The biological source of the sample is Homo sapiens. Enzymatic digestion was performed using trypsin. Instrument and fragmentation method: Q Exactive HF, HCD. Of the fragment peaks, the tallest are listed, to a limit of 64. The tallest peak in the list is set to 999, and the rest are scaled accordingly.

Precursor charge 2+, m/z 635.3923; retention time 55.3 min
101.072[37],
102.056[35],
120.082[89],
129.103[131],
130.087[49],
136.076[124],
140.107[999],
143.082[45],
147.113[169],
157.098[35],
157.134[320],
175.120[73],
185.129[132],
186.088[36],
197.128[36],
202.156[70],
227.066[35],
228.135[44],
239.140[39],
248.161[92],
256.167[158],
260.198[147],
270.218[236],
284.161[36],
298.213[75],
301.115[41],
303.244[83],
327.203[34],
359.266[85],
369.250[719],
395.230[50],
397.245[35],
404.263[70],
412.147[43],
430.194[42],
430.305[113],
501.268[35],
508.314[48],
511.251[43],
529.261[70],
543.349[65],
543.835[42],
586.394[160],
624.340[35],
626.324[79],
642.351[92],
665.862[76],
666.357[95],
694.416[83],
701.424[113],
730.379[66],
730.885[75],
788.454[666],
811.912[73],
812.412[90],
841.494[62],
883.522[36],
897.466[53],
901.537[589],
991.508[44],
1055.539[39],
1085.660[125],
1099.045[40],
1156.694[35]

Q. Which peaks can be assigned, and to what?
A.
y1 147.11
y2 260.20
y3 359.27
y4 430.31
y6 586.39
y7 701.42
y8 788.45
y9 901.54
y10 1085.66
y11 1156.69
b2 185.13
b3 369.25
y1-H2O 129.10
y1-NH3 130.09
y9-H2O 883.52
a2 157.13
internal-GV 157.10
internal-GVA 228.14
internal-AK[Propionyl] 256.17
internal-K[Propionyl]L-CO 270.22
internal-K[Propionyl]L 298.21
internal-GVAV 327.20

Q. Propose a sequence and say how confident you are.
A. LAK[Propionyl]LSDGVAVLK, probability 0.90

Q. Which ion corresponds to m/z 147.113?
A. Peak at m/z 147.113, assigned y1: the last residue (K), charge 1+.

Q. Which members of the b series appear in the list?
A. b2 and b3.